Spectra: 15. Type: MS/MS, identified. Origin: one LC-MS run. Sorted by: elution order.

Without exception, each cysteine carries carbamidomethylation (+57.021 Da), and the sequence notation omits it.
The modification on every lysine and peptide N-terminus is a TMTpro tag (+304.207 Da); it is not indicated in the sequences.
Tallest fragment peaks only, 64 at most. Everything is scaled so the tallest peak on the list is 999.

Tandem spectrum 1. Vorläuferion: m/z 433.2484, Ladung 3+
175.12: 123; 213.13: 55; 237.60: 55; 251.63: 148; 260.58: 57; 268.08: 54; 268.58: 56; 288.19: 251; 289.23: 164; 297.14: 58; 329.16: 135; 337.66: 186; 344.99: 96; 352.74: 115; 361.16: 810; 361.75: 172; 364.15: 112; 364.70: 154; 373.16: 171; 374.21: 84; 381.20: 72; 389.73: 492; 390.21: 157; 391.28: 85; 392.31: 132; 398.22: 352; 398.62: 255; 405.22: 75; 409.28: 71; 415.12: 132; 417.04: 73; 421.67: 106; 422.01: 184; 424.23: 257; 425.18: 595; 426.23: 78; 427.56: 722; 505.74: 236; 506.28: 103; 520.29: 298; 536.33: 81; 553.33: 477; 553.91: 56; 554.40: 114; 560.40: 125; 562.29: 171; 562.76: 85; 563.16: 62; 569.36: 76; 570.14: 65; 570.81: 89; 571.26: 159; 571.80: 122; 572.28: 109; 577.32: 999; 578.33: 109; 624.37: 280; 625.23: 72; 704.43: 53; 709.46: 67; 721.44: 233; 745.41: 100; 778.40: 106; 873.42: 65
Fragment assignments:
- 175.12: y1 +R
- 288.19: y2 +L
- 425.18: y3 +H
- 213.13: y3++
- 553.33: y4 +Q
- 624.37: y5 +A
- 721.44: y6 +P
- 361.16: y6++
- 778.40: y7 +G
- 389.73: y7++
- 392.31: b1 +S
- 520.29: b2 +Q
- 577.32: b3 +G
- 337.66: b4++ +P
- 745.41: b5 +A
- 373.16: b5++
- 873.42: b6 +Q
- 505.74: b7++ +H
- 562.29: b8++ +L
- 536.33: y4-NH3
- 704.43: y6-NH3
- 427.56: parent-H2O+++
- 426.23: y3 isotope
- 578.33: b3 isotope
- 625.23: y5 isotope
Peptide matches:
#1 SQGPAQHLR (firm, 99%)

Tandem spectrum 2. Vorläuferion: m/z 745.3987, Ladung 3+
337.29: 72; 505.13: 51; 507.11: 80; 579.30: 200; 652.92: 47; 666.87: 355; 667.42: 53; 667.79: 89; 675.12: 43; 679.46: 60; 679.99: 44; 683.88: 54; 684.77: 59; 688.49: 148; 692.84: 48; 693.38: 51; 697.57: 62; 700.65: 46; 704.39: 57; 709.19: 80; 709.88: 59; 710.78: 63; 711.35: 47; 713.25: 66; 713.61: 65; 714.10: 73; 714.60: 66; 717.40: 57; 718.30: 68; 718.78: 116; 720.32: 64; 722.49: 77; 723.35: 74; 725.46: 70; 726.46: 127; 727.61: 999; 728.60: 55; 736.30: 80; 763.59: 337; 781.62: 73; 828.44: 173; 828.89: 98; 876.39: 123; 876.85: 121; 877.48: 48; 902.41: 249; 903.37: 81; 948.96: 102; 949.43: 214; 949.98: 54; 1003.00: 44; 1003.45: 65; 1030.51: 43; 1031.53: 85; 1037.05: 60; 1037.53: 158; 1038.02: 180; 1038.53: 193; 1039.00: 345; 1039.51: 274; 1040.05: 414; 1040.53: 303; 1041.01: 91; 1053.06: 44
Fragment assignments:
- 579.30: y5
- 902.41: y8 +PPE
- 666.87: b7++
- 763.59: b9++ +PP
- 828.44: b10++ +E
- 1030.51: b14++
- 903.37: y8 isotope
Peptide matches:
#1 GHGQSEKPPEGPYSR (good, 90%)

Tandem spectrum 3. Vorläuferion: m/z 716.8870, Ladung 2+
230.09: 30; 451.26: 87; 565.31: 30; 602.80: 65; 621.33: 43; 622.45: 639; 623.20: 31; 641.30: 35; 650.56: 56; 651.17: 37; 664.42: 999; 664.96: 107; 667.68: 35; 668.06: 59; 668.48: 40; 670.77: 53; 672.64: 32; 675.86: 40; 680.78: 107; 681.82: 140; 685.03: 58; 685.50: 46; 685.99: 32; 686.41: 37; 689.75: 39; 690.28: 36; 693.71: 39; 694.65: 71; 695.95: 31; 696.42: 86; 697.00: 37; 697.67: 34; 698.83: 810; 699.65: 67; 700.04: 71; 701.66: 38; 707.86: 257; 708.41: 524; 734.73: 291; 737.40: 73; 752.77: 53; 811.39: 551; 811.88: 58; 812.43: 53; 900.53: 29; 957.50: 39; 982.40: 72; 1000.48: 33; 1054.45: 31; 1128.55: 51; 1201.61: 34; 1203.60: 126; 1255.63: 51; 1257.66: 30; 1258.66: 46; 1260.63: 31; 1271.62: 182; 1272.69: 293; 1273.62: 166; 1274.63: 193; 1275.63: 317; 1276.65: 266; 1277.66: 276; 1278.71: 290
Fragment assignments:
- 451.26: y1 +K
- 565.31: y2 +N
- 622.45: y3 +G
- 737.40: y4 +D
- 900.53: y5 +Y
- 957.50: y6 +G
- 696.42: b4
- 811.39: b5 +D
- 982.40: b7 +GN
- 1054.45: y7-NH3
- 707.86: parent-H2O++
Peptide matches:
#1 GNGYDGNK (firm, 99%)

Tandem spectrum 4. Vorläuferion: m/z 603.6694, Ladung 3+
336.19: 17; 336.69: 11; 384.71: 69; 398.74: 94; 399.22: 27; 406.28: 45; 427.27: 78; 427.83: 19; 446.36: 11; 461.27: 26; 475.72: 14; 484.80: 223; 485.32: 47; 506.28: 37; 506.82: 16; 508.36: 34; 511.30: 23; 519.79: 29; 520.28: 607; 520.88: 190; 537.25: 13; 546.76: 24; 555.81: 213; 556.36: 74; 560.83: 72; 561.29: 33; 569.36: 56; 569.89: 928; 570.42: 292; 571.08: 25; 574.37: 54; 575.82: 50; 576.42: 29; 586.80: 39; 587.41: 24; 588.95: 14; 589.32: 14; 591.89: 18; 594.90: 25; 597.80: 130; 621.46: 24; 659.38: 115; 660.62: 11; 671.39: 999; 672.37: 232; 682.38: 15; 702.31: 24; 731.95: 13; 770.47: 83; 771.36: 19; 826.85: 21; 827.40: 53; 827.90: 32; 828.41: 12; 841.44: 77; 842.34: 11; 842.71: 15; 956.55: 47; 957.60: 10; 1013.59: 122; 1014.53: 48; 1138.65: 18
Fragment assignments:
- 671.39: y7
- 770.47: y8 +V
- 841.44: y9 +A
- 956.55: y10 +D
- 1013.59: y11 +G
- 575.82: y12++ +H
- 702.31: y15++ +PVG
- 406.28: b1 +T
- 659.38: b4 +PVG
- 398.74: b5++ +H
- 427.27: b6++ +G
- 484.80: b7++ +D
- 520.28: b8++ +A
- 1138.65: b9 +V
- 569.89: b9++
- 556.36: y6-H2O
- 511.30: b8-H2O++
- 560.83: b9-H2O++
- 597.80: parent-H2O+++
- 672.37: y7 isotope
- 771.36: y8 isotope
- 842.34: y9 isotope
- 957.60: y10 isotope
- 1014.53: y11 isotope
Peptide matches:
#1 TPVGHGDAVPGAVTAR (firm, 99%)

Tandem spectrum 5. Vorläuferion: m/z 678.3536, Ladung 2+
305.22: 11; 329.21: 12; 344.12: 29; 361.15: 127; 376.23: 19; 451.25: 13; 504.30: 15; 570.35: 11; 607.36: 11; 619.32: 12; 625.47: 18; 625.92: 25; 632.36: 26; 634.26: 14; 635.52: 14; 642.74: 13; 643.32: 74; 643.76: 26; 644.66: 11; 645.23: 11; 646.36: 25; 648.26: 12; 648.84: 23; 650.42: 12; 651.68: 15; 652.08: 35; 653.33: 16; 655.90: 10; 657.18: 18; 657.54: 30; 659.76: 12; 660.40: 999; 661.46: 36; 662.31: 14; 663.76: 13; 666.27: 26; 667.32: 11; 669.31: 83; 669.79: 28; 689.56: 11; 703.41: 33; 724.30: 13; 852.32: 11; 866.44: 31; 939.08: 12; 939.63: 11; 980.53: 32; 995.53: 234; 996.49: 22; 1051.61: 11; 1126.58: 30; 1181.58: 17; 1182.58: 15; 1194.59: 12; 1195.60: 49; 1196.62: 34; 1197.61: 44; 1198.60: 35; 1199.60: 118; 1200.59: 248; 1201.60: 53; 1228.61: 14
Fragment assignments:
- 361.15: y2 +WR
- 980.53: y7
- 632.36: b3 +AQQ
- 703.41: b4 +A
- 866.44: b5 +Y
- 995.53: b6 +E
- 344.12: y2-NH3
- 669.31: parent-H2O++
- 996.49: b6 isotope
Peptide matches:
#1 AQQAYEWR (firm, 99%)

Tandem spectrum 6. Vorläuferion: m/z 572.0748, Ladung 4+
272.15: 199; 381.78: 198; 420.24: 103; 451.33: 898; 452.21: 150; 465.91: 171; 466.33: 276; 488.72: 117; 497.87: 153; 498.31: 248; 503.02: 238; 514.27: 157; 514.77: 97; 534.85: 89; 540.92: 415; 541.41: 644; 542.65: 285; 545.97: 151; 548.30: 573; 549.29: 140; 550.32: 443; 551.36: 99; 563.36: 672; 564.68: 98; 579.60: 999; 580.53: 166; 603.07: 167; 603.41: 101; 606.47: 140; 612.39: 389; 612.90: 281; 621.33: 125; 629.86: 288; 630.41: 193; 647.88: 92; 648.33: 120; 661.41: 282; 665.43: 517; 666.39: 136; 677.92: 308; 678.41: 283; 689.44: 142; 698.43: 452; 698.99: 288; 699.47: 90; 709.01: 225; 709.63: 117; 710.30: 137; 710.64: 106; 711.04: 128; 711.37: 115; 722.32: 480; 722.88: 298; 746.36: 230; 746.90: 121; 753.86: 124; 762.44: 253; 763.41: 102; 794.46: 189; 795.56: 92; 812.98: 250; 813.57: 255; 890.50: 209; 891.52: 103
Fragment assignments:
- 451.33: y1 +K
- 550.32: y2 +V
- 665.43: y3 +D
- 794.46: y4 +E
- 629.86: y8++
- 698.43: y9++ +H
- 812.98: y11++ +TQ
- 548.30: b2 +NE
- 661.41: b3 +I
- 890.50: b5 +TQ
- 677.92: b9++
- 746.36: b10++ +H
- 579.60: y7++ or b12+++
- 612.39: b13+++ or b8-H2O++
- 762.44: b4 or y10++
- 452.21: y1 isotope
- 549.29: b2 isotope
- 551.36: y2 isotope
- 666.39: y3 isotope
- 795.56: y4 isotope
- 891.52: b5 isotope
Peptide matches:
#1 NEITQHTLLHEDVK (firm, 99%)

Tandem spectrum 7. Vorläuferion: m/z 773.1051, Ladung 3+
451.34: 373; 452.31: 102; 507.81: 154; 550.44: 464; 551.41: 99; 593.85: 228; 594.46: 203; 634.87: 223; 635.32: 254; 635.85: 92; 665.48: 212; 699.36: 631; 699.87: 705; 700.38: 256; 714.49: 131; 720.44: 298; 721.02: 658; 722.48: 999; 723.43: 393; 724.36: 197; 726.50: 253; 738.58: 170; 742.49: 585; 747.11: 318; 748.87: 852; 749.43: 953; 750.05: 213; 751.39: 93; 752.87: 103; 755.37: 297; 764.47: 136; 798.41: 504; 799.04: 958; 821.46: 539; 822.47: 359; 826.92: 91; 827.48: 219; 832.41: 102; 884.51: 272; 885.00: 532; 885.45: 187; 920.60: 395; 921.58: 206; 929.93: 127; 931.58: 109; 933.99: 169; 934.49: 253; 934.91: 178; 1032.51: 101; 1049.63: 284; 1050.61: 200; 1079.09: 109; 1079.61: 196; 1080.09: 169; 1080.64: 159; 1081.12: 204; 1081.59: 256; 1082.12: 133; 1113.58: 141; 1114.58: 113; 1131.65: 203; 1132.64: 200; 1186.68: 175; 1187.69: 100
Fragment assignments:
- 451.34: y1 +K
- 550.44: y2 +V
- 665.48: y3 +D
- 722.48: y4 +G
- 821.46: y5 +V
- 920.60: y6 +V
- 1049.63: y7 +E
- 1186.68: y8 +H
- 593.85: y8++
- 832.41: b5
- 931.58: b6 +V
- 1131.65: b8 +TV
- 699.87: b10++ +HE
- 748.87: b11++ +V
- 798.41: b12++ +V
- 826.92: b13++ +G
- 884.51: b14++ +D
- 934.49: b15++ +V
- 452.31: y1 isotope
- 551.41: y2 isotope
- 723.43: y4 isotope
- 822.47: y5 isotope
- 921.58: y6 isotope
- 1050.61: y7 isotope
- 1187.69: y8 isotope
Peptide matches:
#1 DVANQVTVHEVVGDVK (firm, 99%)

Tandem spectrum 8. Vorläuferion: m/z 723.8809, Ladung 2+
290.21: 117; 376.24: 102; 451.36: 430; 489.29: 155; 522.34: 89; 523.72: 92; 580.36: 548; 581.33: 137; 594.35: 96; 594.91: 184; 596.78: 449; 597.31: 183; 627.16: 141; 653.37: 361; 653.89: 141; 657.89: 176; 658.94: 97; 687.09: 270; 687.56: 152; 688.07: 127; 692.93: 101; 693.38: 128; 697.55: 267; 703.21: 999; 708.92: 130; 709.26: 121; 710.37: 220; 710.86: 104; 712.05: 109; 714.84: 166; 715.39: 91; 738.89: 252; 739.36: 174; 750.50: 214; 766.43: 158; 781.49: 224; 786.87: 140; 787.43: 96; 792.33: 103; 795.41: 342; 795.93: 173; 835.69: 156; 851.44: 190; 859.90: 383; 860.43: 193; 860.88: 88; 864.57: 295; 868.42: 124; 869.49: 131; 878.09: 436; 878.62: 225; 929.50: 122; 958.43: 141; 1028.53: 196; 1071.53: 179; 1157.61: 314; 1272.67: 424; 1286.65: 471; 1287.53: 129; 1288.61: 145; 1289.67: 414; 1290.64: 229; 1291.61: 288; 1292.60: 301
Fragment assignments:
- 290.21: y2 +DR
- 795.41: y6
- 958.43: y7 +Y
- 1071.53: y8 +L
- 376.24: b1 +A
- 489.29: b2 +L
- 766.43: b4 +YN
- 929.50: b5 +Y
- 1028.53: b6 +V
- 1157.61: b7 +E
- 1272.67: b8 +D
- 714.84: parent-H2O++
Peptide matches:
#1 ALYNYVEDR (good, 90%)

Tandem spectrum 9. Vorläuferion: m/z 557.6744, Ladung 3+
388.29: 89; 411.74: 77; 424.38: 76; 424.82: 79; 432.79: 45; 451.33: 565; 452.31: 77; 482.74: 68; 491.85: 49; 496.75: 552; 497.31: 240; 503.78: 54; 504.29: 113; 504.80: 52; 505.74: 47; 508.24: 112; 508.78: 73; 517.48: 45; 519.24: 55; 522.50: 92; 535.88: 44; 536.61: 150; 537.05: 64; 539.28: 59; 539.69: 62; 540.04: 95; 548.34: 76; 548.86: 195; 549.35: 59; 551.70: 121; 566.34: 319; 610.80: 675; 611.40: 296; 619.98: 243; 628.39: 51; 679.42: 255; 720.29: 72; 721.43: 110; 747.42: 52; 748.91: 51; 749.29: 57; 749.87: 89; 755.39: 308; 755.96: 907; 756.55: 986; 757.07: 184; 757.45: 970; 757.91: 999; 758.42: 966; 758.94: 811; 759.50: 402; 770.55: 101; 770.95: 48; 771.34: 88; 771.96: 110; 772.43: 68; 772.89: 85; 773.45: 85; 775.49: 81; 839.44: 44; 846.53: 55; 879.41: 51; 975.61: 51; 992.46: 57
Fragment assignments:
- 451.33: y1 +K
- 566.34: y2 +D
- 679.42: y3 +I
- 879.41: y5 +AE
- 992.46: b6
- 496.75: b6++
- 610.80: b8++ +ID
- 548.34: y2-H2O
- 628.39: b3-NH3
- 551.70: parent-H2O+++
- 452.31: y1 isotope
Peptide matches:
#1 RLAFAEIDK (firm, 99%)

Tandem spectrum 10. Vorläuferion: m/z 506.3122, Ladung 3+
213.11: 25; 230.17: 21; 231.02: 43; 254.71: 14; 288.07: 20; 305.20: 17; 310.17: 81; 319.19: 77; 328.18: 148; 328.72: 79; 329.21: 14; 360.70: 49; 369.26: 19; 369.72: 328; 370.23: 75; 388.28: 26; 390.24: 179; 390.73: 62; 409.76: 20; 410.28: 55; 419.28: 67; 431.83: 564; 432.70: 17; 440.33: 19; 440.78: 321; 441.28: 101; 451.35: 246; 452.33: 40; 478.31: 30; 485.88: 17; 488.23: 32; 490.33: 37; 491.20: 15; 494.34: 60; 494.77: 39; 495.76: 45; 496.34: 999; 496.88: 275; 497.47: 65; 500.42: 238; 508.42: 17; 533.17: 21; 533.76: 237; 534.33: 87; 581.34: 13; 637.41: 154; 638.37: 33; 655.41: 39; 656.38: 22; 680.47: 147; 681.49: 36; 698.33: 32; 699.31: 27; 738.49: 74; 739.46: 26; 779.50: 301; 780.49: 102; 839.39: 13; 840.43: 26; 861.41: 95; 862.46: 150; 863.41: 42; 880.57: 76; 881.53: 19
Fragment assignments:
- 451.35: y1 +K
- 637.41: y3 +EG
- 319.19: y3++
- 738.49: y4 +T
- 369.72: y4++
- 419.28: y5++ +V
- 680.47: b3 +LYV
- 779.50: b4 +V
- 880.57: b5 +T
- 440.78: b5++
- 533.76: b7++ +EG
- 490.33: y2-H2O
- 431.83: b5-H2O++
- 496.34: b6-H2O++
- 390.24: b4++ or a1
- 500.42: parent-H2O+++
- 452.33: y1 isotope
- 491.20: y2-H2O isotope
- 638.37: y3 isotope
- 681.49: b3 isotope
- 739.46: y4 isotope
- 780.49: b4 isotope
- 881.53: b5 isotope
Peptide matches:
#1 LYVVTEGK (firm, 99%)

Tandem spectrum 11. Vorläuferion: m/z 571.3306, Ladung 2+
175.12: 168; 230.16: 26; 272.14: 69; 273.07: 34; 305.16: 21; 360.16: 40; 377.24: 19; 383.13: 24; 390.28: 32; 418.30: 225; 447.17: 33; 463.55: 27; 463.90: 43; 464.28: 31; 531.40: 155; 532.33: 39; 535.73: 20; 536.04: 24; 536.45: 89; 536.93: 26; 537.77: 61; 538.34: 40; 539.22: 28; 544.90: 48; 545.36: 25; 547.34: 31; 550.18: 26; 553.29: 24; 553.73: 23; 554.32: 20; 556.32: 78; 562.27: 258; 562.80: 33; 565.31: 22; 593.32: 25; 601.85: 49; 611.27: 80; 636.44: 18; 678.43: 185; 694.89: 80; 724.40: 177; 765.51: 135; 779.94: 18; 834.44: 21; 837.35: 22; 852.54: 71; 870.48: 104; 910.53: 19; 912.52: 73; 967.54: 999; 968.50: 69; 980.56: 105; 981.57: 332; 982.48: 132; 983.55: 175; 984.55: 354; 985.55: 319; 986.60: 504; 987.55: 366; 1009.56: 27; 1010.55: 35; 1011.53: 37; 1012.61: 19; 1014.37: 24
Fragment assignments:
- 175.12: y1 +R
- 377.24: y3 +SD
- 464.28: y4 +S
- 611.27: y5 +F
- 724.40: y6 +L
- 418.30: b1 +L
- 531.40: b2 +L
- 678.43: b3 +F
- 765.51: b4 +S
- 852.54: b5 +S
- 967.54: b6 +D
- 272.14: y2-H2O
- 360.16: y3-NH3
- 447.17: y4-NH3
- 593.32: y5-H2O
- 834.44: b5-H2O
- 390.28: a1
- 562.27: parent-H2O++
- 532.33: b2 isotope
- 968.50: b6 isotope
Peptide matches:
#1 LLFSSDR (firm, 99%)

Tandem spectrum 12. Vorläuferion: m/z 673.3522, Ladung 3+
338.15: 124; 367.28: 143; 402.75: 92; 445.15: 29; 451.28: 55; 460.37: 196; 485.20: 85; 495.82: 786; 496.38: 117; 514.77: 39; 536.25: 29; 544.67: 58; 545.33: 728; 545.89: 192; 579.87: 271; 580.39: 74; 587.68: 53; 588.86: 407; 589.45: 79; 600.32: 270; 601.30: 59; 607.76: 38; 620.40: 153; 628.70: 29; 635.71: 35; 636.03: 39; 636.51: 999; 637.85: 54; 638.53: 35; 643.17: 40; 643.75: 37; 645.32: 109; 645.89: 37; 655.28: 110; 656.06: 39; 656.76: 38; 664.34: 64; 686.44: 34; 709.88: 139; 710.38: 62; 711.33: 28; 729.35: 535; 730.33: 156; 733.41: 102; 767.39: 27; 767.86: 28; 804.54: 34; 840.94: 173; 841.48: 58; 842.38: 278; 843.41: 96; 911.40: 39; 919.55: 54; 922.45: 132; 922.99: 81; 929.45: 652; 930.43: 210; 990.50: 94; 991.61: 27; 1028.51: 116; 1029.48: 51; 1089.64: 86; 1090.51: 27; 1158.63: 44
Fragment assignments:
- 338.15: y2 +YR
- 485.20: y3 +F
- 600.32: y4 +D
- 729.35: y5 +E
- 842.38: y6 +I
- 929.45: y7 +S
- 1028.51: y8 +V
- 514.77: y8++
- 607.76: y10++ +DA
- 620.40: b3 +DSL
- 733.41: b4 +I
- 367.28: b4++
- 804.54: b5 +A
- 402.75: b5++
- 919.55: b6 +D
- 460.37: b6++
- 990.50: b7 +A
- 495.82: b7++
- 1089.64: b8 +V
- 545.33: b8++
- 588.86: b9++ +S
- 645.32: b10++ +I
- 709.88: b11++ +E
- 767.39: b12++ +D
- 840.94: b13++ +F
- 922.45: b14++ +Y
- 911.40: y7-H2O
- 1158.63: b9-H2O
- 579.87: b9-H2O++
- 636.51: b10-H2O++
- 601.30: y4 isotope
- 730.33: y5 isotope
- 843.41: y6 isotope
- 930.43: y7 isotope
- 991.61: b7 isotope
- 1029.48: y8 isotope
- 1090.51: b8 isotope
Peptide matches:
#1 DSLIADAVSIEDFYR (firm, 99%)

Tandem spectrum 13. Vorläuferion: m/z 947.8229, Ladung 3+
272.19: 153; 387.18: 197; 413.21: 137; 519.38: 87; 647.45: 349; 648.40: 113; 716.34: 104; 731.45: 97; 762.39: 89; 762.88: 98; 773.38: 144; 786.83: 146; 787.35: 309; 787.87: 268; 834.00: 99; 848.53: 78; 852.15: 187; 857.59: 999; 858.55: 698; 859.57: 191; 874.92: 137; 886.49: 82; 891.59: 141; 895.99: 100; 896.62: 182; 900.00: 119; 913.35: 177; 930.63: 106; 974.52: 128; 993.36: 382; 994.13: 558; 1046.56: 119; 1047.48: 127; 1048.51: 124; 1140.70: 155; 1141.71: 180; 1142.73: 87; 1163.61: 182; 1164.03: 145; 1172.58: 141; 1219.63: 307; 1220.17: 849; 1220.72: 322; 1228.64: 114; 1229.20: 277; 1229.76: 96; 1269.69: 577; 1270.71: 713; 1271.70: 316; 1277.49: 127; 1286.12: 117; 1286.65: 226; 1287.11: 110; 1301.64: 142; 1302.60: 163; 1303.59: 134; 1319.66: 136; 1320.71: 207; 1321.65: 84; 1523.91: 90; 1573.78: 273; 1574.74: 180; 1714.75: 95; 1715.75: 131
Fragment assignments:
- 272.19: y2 +PR
- 387.18: y3 +D
- 716.34: y6 +DTI
- 773.38: y7 +G
- 886.49: y8 +L
- 1046.56: y9 +C
- 1319.66: y11 +SW
- 787.35: y14++ +PGV
- 993.36: y17++ +PWE
- 519.38: b2 +TL
- 647.45: b3 +Q
- 857.59: b5 +PL
- 1140.70: b7 +PW
- 1269.69: b8 +E
- 762.39: b11++ +PGV
- 1286.12: b20++
- 1302.60: y11-NH3
- 648.40: b3 isotope
- 858.55: b5 isotope
- 1303.59: y11-NH3 isotope
Peptide matches:
#1 TLQPLPWEPGVSWCLGDTIDPR (firm, 99%)

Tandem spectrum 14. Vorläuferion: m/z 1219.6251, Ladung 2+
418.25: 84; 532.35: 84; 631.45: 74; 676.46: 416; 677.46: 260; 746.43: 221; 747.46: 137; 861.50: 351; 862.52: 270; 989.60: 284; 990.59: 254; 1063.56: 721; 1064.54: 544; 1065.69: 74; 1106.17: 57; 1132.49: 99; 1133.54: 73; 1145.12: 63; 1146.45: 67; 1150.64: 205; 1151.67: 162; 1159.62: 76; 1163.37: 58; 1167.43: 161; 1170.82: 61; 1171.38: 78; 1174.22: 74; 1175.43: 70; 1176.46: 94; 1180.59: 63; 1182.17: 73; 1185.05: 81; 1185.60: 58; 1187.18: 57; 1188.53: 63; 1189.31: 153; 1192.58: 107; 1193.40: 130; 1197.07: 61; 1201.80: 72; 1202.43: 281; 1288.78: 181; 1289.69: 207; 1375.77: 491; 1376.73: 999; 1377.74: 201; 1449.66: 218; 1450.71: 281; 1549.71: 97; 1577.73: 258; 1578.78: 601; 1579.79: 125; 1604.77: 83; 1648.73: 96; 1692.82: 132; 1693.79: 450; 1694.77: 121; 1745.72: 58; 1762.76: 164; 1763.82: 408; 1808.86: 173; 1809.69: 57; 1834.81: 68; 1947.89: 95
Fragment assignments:
- 676.46: y6
- 989.60: y9 +VVD
- 1288.78: y12 +PSD
- 1375.77: y13 +S
- 1577.73: y15 +SD
- 1692.82: y16 +D
- 418.25: b1 +L
- 532.35: b2 +N
- 631.45: b3 +V
- 746.43: b4 +D
- 861.50: b5 +D
- 1063.56: b7 +SD
- 1150.64: b8 +S
- 1449.66: b11 +PSD
- 1762.76: b14 +VVD
- 1132.49: b8-H2O
- 1745.72: b14-NH3
- 747.46: b4 isotope
- 1064.54: b7 isotope
- 1151.67: b8 isotope
Peptide matches:
#1 LNVDDSDSPSDVVDALFLGR (good, 90%)

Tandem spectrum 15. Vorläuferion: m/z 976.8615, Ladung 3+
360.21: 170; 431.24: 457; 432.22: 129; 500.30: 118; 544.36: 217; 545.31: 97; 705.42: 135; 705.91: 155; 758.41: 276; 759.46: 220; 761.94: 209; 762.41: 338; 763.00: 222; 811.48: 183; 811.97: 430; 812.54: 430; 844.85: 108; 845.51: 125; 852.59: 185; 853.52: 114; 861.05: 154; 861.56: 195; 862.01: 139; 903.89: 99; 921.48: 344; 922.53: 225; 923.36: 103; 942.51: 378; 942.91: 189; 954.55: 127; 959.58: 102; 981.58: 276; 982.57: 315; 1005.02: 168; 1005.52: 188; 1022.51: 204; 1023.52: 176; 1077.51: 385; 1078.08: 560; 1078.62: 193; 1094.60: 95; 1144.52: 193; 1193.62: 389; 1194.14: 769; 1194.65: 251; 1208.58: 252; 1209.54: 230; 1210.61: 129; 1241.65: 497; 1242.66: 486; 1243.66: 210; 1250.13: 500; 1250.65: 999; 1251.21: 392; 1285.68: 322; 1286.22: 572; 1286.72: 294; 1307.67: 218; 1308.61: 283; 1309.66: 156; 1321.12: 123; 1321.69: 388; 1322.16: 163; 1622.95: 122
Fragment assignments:
- 360.21: y3 +ANR
- 431.24: y4 +A
- 544.36: y5 +I
- 758.41: y7 +DV
- 921.48: y8 +Y
- 1022.51: y9 +T
- 1208.58: y11 +DA
- 1307.67: y12 +V
- 844.85: y16++
- 852.59: b5
- 981.58: b6 +E
- 1241.65: b8 +PY
- 705.42: b10++ +PA
- 761.94: b11++ +L
- 811.48: b12++ +V
- 861.05: b13++ +V
- 1005.02: b16++ +DAT
- 1193.62: b19++ +YDV
- 1250.13: b20++ +I
- 1285.68: b21++ +A
- 1321.12: b22++ +A
- 1005.52: y9-NH3
- 432.22: y4 isotope
- 545.31: y5 isotope
- 853.52: b5 isotope
- 922.53: y8 isotope
- 1209.54: y11 isotope
- 1242.66: b8 isotope
Peptide matches:
#1 LLTGYEPYPALVVDATYDVIAANR (firm, 99%)

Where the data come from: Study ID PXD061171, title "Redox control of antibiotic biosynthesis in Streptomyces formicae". Source species: Streptomyces formicae. Recorded for this sample: material: whole-cell biomass; medium: SFM agar; time: 5 days growth. The protease here was trypsin. Precursors were fragmented using CID; instrument: Orbitrap Eclipse. Fragment masses are of low resolution, good to about 0.5 m/z.